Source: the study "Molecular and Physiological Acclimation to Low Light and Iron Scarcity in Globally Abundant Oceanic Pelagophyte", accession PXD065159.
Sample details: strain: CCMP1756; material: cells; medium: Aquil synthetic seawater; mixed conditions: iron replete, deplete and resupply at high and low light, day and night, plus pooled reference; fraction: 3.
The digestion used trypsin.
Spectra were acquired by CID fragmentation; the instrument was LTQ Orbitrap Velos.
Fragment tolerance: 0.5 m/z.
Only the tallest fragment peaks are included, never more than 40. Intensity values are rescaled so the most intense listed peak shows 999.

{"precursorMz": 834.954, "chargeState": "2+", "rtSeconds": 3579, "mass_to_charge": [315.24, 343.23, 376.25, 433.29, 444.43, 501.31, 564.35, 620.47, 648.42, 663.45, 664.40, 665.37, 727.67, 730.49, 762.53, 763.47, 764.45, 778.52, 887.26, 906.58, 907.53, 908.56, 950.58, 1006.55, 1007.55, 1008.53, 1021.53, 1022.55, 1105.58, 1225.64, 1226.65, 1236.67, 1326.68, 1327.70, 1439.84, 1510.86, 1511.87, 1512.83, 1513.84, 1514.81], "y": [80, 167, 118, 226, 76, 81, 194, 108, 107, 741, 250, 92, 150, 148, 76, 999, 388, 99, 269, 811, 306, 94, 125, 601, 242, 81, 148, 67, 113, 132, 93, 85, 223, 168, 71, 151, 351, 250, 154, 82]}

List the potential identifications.
(tmt)-LTGFDAGDVMGK(tmt)
ID confidence: very strong

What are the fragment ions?
b_5 (763.47) | y_7 (906.58) | y_4 (663.45) | b_8 (1006.55) | b_5 13C (764.45) | y_7 13C (907.53) | y_4 13C (664.40) | b_8 13C (1007.55) | y_2 (433.29) | y_11 (1326.68) | y_3 (564.35) | y_11 13C (1327.70) | b_1 (343.23) | y_8 (1021.53) | y_10 (1225.64) | y_1 (376.25) | b_9 (1105.58) | a_4 (620.47) | b_4 (648.42) | y_5 (778.52) | y_10 13C (1226.65) | b_10 (1236.67) | b_3 (501.31) | a_1 (315.24) | b_2 (444.43) | y_8 13C (1022.55)